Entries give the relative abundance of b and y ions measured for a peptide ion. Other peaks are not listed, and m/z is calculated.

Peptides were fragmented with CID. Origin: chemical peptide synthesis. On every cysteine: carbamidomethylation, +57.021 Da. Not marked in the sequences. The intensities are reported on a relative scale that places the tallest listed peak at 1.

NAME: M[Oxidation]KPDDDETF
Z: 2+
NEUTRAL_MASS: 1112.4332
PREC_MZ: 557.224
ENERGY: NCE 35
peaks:
[166.086,0.14] y(1)
[244.612,0.14] b(4)^2
[267.134,0.17] y(2)
[276.138,0.10] b(2)
[359.639,0.07] b(6)^2
[396.177,0.03] y(3)
[424.161,0.07] b(7)^2
[474.684,1.00] b(8)^2
[483.706,0.28] y(8)^2
[488.217,0.07] b(4)
[511.203,0.07] y(4)
[603.244,0.03] b(5)
[718.271,0.10] b(6)
[838.310,0.17] y(7)
[847.314,0.28] b(7)
[948.362,0.41] b(8)
END

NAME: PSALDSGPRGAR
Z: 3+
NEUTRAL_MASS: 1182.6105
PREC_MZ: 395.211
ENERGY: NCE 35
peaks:
[185.092,0.05] b(2)
[256.129,0.02] b(3)
[350.696,1.00] y(7)^2
[369.213,0.02] b(4)
[408.210,0.06] y(8)^2
[464.752,0.14] y(9)^2
[484.240,0.23] b(5)
[500.270,0.42] y(10)^2
[543.786,0.52] y(11)^2
END

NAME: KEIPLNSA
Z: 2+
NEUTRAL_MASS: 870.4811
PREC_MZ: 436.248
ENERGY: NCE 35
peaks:
[177.087,0.07] y(2)
[291.130,0.04] y(3)
[348.208,0.13] b(6)^2
[371.229,1.00] b(3)
[391.724,0.24] b(7)^2
[404.214,0.04] y(4)
[468.282,0.01] b(4)
[501.267,0.94] y(5)
[581.366,0.04] b(5)
[614.351,0.03] y(6)
[695.409,0.15] b(6)
[782.441,0.06] b(7)
END

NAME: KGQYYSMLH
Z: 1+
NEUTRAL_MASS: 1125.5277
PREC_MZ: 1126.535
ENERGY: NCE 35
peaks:
[477.246,0.02] b(4)
[487.233,0.02] y(4)
[640.309,0.08] b(5)
[650.297,0.04] y(5)
[727.341,0.04] b(6)
[813.360,0.05] y(6)
[858.381,0.18] b(7)
[941.419,0.03] y(7)
[971.466,1.00] b(8)
[998.440,0.17] y(8)
END

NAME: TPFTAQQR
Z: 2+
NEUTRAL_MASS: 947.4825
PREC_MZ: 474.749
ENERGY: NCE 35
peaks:
[175.119,0.11] y(1)
[199.108,0.13] b(2)
[302.164,0.04] y(5)^2
[303.178,0.11] y(2)
[346.176,0.19] b(3)
[375.698,0.46] y(6)^2
[424.225,1.00] y(7)^2
[431.236,0.27] y(3)
[447.224,0.15] b(4)
[502.273,0.57] y(4)
[518.261,0.04] b(5)
[603.321,0.59] y(5)
[646.320,0.03] b(6)
[750.389,0.55] y(6)
[774.378,0.04] b(7)
[847.442,0.02] y(7)
END

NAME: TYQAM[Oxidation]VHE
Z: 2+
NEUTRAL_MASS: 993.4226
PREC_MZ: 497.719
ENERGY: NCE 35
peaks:
[265.118,0.33] b(2)
[266.115,0.04] y(4)^2
[285.119,0.07] y(2)
[365.663,0.19] y(6)^2
[384.188,0.09] y(3)
[393.177,0.09] b(3)
[424.192,0.06] b(7)^2
[447.195,0.10] y(7)^2
[464.214,0.06] b(4)
[531.223,0.11] y(4)
[602.260,0.45] y(5)
[611.249,0.04] b(5)
[710.318,0.04] b(6)
[730.319,1.00] y(6)
[847.377,0.02] b(7)
END

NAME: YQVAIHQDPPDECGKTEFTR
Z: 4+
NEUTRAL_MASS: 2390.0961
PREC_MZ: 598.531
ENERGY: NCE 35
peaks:
[292.129,0.10] b(2)
[391.198,0.02] b(3)
[420.722,0.01] b(7)^2
[478.235,0.05] b(8)^2
[479.554,0.05] y(12)^3
[499.740,0.01] y(8)^2
[560.583,0.01] y(14)^3
[564.261,0.03] y(9)^2
[580.267,0.02] b(15)^3
[606.269,0.03] y(15)^3
[643.964,0.03] y(16)^3
[667.643,0.20] y(17)^3
[670.301,0.01] y(11)^2
[700.665,1.00] y(18)^3
[718.827,0.26] y(12)^2
[743.352,0.05] y(19)^3
[776.341,0.02] y(13)^2
[840.436,0.01] b(7)
END

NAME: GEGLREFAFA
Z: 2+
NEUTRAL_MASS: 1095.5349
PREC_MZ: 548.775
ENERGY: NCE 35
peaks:
[187.071,0.02] b(2)
[237.123,0.17] y(2)
[308.160,0.03] y(3)
[430.717,0.04] b(8)^2
[455.229,0.05] y(4)
[504.251,1.00] b(9)^2
[513.278,0.09] b(5)
[520.264,0.04] y(9)^2
[584.271,0.01] y(5)
[642.321,0.03] b(6)
[740.373,0.04] y(6)
[789.389,0.11] b(7)
[860.426,0.51] b(8)
[910.478,0.04] y(8)
[1007.495,0.02] b(9)
END

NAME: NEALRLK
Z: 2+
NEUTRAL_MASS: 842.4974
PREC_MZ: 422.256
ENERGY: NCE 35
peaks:
[147.113,0.04] y(1)
[244.093,0.34] b(2)
[260.197,0.04] y(2)
[292.661,0.01] b(5)^2
[300.713,0.06] y(5)^2
[315.130,0.19] b(3)
[365.235,0.16] y(6)^2
[416.298,0.13] y(3)
[529.382,0.33] y(4)
[584.315,0.07] b(5)
[600.419,1.00] y(5)
[697.399,0.11] b(6)
[729.462,0.04] y(6)
END

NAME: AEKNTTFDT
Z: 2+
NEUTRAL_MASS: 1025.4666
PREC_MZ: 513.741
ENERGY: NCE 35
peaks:
[201.087,0.20] b(2)
[235.092,0.32] y(2)
[323.164,0.01] b(6)^2
[329.182,0.05] b(3)
[382.161,0.09] y(3)
[413.701,0.06] y(7)^2
[443.225,0.07] b(4)
[454.211,1.00] b(8)^2
[478.222,0.09] y(8)^2
[483.209,0.22] y(4)
[544.273,0.13] b(5)
[584.256,0.05] y(5)
[645.320,0.26] b(6)
[698.299,0.09] y(6)
[792.389,0.43] b(7)
[826.394,0.43] y(7)
[907.416,0.23] b(8)
END

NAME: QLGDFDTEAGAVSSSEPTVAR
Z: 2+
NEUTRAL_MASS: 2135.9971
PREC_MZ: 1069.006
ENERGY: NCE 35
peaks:
[345.224,0.01] y(3)
[516.770,0.03] y(10)^2
[543.325,0.44] y(5)
[561.267,0.01] b(5)
[672.367,0.12] y(6)
[676.294,0.03] b(6)
[759.400,0.18] y(7)
[777.341,0.02] b(7)
[846.432,0.29] y(8)
[862.410,0.01] y(17)^2
[906.384,0.06] b(8)
[933.464,1.00] y(9)
[948.435,0.04] y(19)^2
[977.421,0.09] b(9)
[1004.977,0.02] y(20)^2
[1032.532,0.46] y(10)
[1034.443,0.09] b(10)
[1103.569,0.14] y(11)
[1105.480,0.10] b(11)
[1160.591,0.51] y(12)
[1204.548,0.16] b(12)
[1231.628,0.38] y(13)
[1291.580,0.04] b(13)
[1360.670,0.14] y(14)
[1378.612,0.02] b(14)
[1461.718,0.17] y(15)
[1465.644,0.02] b(15)
[1576.745,0.13] y(16)
[1594.687,0.09] b(16)
[1723.813,0.05] y(17)
[1891.856,0.02] b(19)
[1895.862,0.02] y(19)
[1962.893,0.01] b(20)
END

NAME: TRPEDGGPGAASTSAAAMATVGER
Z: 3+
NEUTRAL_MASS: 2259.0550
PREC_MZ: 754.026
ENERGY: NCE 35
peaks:
[258.156,0.03] b(2)
[304.162,0.20] y(2)
[357.164,0.01] b(7)^2
[361.183,0.42] y(3)
[382.192,0.02] y(7)^2
[453.229,0.02] y(9)^2
[460.251,0.40] y(4)
[469.720,0.08] b(10)^2
[484.251,0.03] b(4)
[488.748,0.01] y(10)^2
[505.239,0.14] b(11)^2
[532.264,0.03] y(11)^2
[548.755,0.05] b(12)^2
[561.299,0.73] y(5)
[582.788,0.03] y(12)^2
[599.278,0.13] b(5)
[626.304,0.08] y(13)^2
[632.336,0.70] y(6)
[642.794,0.11] b(14)^2
[656.300,0.03] b(6)
[661.822,0.07] y(14)^2
[678.313,0.52] b(15)^2
[697.341,0.09] y(15)^2
[713.321,0.55] b(7)
[763.377,0.64] y(7)
[774.378,0.05] y(17)^2
[802.888,0.03] y(18)^2
[810.374,0.03] b(8)
[814.870,0.82] b(18)^2
[831.399,0.05] y(19)^2
[834.414,0.56] y(8)
[850.389,1.00] b(19)^2
[867.396,0.03] b(9)
[888.913,0.07] y(20)^2
[900.913,0.66] b(20)^2
[905.451,0.52] y(9)
[938.433,0.08] b(10)
[950.447,0.57] b(21)^2
[953.434,0.04] y(21)^2
[976.488,0.23] y(10)
[978.958,0.76] b(22)^2
[1001.960,0.09] y(22)^2
[1009.470,0.16] b(11)
[1043.479,0.31] b(23)^2
[1063.520,0.13] y(11)
[1096.502,0.04] b(12)
[1164.568,0.03] y(12)
[1197.549,0.02] b(13)
[1251.600,0.04] y(13)
[1322.637,0.02] y(14)
END

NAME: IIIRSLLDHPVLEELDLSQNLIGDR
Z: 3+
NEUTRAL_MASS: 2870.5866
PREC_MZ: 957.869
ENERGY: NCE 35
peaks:
[347.167,0.15] y(3)
[460.251,0.12] y(4)
[531.327,0.15] b(9)^2
[573.336,0.09] y(5)
[579.853,0.06] b(10)^2
[629.388,0.38] b(11)^2
[685.930,0.38] b(12)^2
[687.378,0.26] y(6)
[696.477,0.71] b(6)
[750.451,0.41] b(13)^2
[751.378,0.15] y(13)^2
[807.920,0.03] y(14)^2
[809.561,0.12] b(7)
[815.437,0.85] y(7)
[857.455,0.06] y(15)^2
[871.514,0.53] b(15)^2
[902.469,0.65] y(8)
[905.981,0.15] y(16)^2
[924.588,0.41] b(8)
[929.028,1.00] b(16)^2
[974.510,0.03] y(17)^2
[985.570,0.53] b(17)^2
[1015.553,0.35] y(9)
[1029.086,0.24] b(18)^2
[1061.647,0.50] b(9)
[1088.566,0.06] y(19)^2
[1093.115,0.21] b(19)^2
[1130.580,0.44] y(10)
[1150.136,0.06] b(20)^2
[1158.699,0.03] b(10)
[1188.624,0.03] y(21)^2
[1206.678,0.44] b(21)^2
[1243.664,0.21] y(11)
[1257.768,0.03] b(11)
[1263.220,0.71] b(22)^2
[1291.731,0.03] b(23)^2
[1349.245,0.18] b(24)^2
[1372.707,0.18] y(12)
[1501.749,0.12] y(13)
[1614.833,0.09] y(14)
END